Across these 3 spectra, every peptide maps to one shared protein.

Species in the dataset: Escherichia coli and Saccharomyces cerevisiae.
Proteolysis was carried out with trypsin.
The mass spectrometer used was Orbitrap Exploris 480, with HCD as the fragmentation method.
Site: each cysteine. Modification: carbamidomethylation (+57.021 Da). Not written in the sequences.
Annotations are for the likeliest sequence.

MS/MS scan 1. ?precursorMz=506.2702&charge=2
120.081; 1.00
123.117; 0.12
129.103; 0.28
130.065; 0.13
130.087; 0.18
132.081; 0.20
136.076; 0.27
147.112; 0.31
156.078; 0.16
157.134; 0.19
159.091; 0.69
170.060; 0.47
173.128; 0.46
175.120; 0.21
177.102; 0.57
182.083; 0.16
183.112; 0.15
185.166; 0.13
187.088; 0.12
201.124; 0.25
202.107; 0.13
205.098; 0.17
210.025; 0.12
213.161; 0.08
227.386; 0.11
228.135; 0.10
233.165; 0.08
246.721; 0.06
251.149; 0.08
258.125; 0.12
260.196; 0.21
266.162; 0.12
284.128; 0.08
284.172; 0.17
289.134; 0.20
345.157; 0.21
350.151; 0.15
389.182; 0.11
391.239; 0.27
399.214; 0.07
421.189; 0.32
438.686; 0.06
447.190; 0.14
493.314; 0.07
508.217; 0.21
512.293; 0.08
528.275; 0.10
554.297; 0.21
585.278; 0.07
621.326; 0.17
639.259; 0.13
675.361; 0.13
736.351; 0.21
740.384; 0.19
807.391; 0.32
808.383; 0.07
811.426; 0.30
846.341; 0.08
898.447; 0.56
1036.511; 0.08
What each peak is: {"147.112": "y1", "260.196": "y2", "391.239": "y3", "554.297": "y4", "740.384": "y5", "811.426": "y6", "898.447": "y7", "201.124": "b2", "129.103": "y1-H2O", "130.087": "y1-NH3", "183.112": "b2-H2O", "173.128": "a2", "345.157": "internal-SAW", "421.189": "internal-AWY", "508.217": "internal-SAWY", "136.076": "imm. Y", "159.091": "imm. W"}
Best hit: ISAWYMLK
Confidence in the match: very strong, 99%

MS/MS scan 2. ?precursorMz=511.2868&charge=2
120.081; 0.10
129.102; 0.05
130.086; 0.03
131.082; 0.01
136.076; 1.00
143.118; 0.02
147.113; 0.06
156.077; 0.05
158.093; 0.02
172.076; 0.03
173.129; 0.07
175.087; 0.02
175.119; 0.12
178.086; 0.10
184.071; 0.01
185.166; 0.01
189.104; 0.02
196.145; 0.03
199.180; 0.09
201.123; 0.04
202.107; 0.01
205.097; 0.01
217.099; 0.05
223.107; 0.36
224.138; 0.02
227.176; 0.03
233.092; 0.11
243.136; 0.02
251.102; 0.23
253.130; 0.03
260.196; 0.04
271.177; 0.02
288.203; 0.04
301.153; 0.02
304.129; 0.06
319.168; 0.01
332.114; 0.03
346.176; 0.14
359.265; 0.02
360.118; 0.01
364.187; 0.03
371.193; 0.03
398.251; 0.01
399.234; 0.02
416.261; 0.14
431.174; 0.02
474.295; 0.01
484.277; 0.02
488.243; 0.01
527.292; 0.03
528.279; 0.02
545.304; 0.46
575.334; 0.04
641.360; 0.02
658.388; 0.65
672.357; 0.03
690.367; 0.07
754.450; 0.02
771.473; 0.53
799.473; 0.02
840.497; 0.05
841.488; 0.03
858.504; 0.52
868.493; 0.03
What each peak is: {"175.119": "y1", "288.203": "y2", "416.261": "y3", "545.304": "y4", "658.388": "y5", "771.473": "y6", "858.504": "y7", "251.102": "b2", "364.187": "b3", "158.093": "y1-NH3", "271.177": "y2-NH3", "398.251": "y3-H2O", "399.234": "y3-NH3", "527.292": "y4-H2O", "528.279": "y4-NH3", "641.360": "y5-NH3", "754.450": "y6-NH3", "840.497": "y7-H2O", "233.092": "b2-H2O", "346.176": "b3-H2O", "223.107": "a2", "173.129": "internal-SL-CO", "199.180": "internal-LL-CO", "201.123": "internal-SL", "227.176": "internal-LL", "243.136": "internal-LE", "371.193": "internal-LEQ", "484.277": "internal-LLEQ", "136.076": "imm. Y"}
Best hit: YSLLEQLR
Confidence in the match: very strong, 99%

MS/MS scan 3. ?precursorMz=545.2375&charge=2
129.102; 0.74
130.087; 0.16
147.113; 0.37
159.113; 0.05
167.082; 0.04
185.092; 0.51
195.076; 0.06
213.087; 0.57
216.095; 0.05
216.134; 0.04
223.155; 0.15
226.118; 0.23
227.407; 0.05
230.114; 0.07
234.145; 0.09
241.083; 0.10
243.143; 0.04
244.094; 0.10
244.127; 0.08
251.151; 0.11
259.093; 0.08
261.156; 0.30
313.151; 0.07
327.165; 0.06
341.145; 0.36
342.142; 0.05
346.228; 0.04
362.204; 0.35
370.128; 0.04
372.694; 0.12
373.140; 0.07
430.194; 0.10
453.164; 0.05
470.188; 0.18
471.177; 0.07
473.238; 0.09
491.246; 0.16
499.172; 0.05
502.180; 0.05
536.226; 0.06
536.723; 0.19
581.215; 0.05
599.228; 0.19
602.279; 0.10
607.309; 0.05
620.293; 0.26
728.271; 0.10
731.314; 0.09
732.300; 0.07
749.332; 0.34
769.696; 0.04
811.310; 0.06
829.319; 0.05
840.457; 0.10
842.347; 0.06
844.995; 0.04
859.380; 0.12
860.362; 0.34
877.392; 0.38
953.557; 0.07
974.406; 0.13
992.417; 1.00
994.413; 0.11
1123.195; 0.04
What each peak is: {"147.113": "y1", "261.156": "y2", "362.204": "y3", "491.246": "y4", "620.293": "y5", "749.332": "y6", "877.392": "y7", "992.417": "y8", "213.087": "b2", "341.145": "b3", "470.188": "b4", "599.228": "b5", "728.271": "b6", "829.319": "b7", "129.102": "y1-H2O", "130.087": "y1-NH3", "243.143": "y2-H2O", "244.127": "y2-NH3", "473.238": "y4-H2O", "602.279": "y5-H2O", "731.314": "y6-H2O", "732.300": "y6-NH3", "859.380": "y7-H2O", "860.362": "y7-NH3", "430.194": "y7-H2O^2+", "974.406": "y8-H2O", "195.076": "b2-H2O", "453.164": "b4-NH3", "581.215": "b5-H2O", "811.310": "b7-H2O", "185.092": "a2", "313.151": "a3", "536.723": "precursor-NH3^2+", "241.083": "internal-EE-H2O", "244.094": "internal-DQ", "259.093": "internal-EE", "502.180": "internal-DQEE"}
Best hit: PDQEEETNK
Confidence in the match: very strong, 99%

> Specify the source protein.
Cytochrome bd-I ubiquinol oxidase subunit 1 (cydA, P0ABJ9, Escherichia coli).

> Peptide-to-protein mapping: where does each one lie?
ISAWYMLK (202-209), PDQEEETNK (275-283), YSLLEQLR (325-332).

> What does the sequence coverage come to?
Coverage = 25/522 residues = 5%.